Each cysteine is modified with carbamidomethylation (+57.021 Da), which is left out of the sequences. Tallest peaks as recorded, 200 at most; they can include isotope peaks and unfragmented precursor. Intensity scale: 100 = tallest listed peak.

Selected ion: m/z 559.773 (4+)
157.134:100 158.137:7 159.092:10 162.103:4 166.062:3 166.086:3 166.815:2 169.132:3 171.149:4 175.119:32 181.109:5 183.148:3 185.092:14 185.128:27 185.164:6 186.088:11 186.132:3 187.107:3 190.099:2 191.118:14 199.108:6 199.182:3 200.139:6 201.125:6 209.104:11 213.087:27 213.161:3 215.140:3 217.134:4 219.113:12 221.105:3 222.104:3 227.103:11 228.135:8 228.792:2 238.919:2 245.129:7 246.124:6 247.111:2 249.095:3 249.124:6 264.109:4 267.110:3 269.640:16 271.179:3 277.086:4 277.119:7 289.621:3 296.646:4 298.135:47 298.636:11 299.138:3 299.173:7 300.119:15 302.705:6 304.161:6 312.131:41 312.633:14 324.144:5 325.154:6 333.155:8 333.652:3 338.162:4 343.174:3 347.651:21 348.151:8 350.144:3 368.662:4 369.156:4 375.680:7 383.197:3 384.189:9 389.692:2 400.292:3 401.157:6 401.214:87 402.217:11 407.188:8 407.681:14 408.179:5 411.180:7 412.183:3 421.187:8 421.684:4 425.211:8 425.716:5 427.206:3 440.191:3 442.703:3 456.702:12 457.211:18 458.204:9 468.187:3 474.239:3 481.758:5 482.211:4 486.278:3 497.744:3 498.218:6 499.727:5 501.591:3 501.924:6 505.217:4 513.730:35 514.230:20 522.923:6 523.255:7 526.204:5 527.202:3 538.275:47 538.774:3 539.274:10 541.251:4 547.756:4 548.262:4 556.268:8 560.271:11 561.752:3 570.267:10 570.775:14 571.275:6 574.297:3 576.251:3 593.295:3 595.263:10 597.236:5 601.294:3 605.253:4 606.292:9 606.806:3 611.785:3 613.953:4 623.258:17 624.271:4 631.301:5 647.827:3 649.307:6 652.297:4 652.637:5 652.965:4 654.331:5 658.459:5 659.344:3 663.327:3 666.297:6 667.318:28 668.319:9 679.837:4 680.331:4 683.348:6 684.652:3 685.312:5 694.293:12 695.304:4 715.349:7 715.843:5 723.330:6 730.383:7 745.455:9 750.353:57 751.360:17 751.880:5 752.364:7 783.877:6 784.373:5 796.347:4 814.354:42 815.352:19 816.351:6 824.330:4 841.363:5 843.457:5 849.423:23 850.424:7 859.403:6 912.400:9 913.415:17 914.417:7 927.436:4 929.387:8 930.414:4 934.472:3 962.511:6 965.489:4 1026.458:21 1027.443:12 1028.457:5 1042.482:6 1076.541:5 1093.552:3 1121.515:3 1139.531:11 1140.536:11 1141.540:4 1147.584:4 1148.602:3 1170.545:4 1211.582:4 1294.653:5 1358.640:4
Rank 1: ALPDSWHAFANLVM(ox)EHPER, probability 99%
Formula: C100H146N28O29S; Theoretical neutral mass: 2235.0531 Da; Matched intensity: 60%; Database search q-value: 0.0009; Protein match: Golgi apparatus protein 1 homolog (F14E5.2, Q19459); Organism: Caenorhabditis elegans; Neutral mass: 2235.063 Da; Order taken from the database: A1-L2, S5-W6, N11-L12
Peak annotations:
157.134 → a2+
158.137 → a2+ 13C
159.092 → immonium W
175.119 → y1+
181.109 → internal HA-CO
185.092 → internal PD-CO
185.128 → b2+
185.164 → internal LV-CO
186.088 → internal AN
186.132 → b2+ 13C
191.118 → internal AF-CO
199.108 → internal PE-CO
200.139 → internal NL-CO
209.104 → internal HA
213.087 → internal PD
213.161 → internal LV
219.113 → internal AF
227.103 → internal PE
228.135 → internal NL
247.111 → internal VM(ox)
267.110 → internal EH
269.640 → y4++
277.086 → internal M(ox)E
299.173 → internal ANL
300.119 → internal PDS
304.161 → y2+
324.144 → internal WH
325.154 → y5-H2O++
333.155 → internal FAN
375.680 → y6-CH4SO++
383.197 → y3-H2O+
384.189 → y3-NH3+
401.214 → y3+
402.217 → y3+ 13C
407.681 → y6++
411.180 → internal SWH
412.183 → internal SWH 13C
427.206 → internal HAFA
457.211 → y7++
474.239 → internal NLVM(ox)
482.211 → internal SWHA
522.923 → y13+++
523.255 → y13+++ 13C
526.204 → internal DSWH
538.275 → y4+
538.774 → y9-CH4SO++
539.274 → y4+ 13C
570.775 → y9++
571.275 → y9++ 13C
574.297 → y10-CH4SO++
606.292 → y10++
613.953 → y15+++
623.258 → internal PDSWH
647.827 → y11-CH4SO++
649.307 → y5-H2O+
652.297 → y16+++
652.637 → y16+++ 13C
667.318 → y5+
668.319 → y5+ 13C
679.837 → y11++
683.348 → y12-CH4SO++
684.652 → y17+++
694.293 → internal PDSWHA
715.349 → y12++
750.353 → y6-CH4SO+
751.360 → y6-CH4SO+ 13C
751.880 → y13-CH4SO++
752.364 → y6-CH4SO+ 13C2
783.877 → y13++
784.373 → y13++ 13C
796.347 → y6-H2O+
814.354 → y6+
815.352 → y6+ 13C
816.351 → y6+ 13C2
849.423 → y7-CH4SO+
850.424 → y7-CH4SO+ 13C
913.415 → y7+
914.417 → y7+ 13C
962.511 → y8-CH4SO+
1026.458 → y17++
1076.541 → y9-CH4SO+
1147.584 → y10-CH4SO+
1211.582 → y10+
1294.653 → y11-CH4SO+
1358.640 → y11+

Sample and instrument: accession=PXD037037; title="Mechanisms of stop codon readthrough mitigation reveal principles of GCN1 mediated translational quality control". Organisms in this study: Caenorhabditis elegans and Homo sapiens. Protease: trypsin. Which instrument and fragmentation? Q Exactive HF and HCD.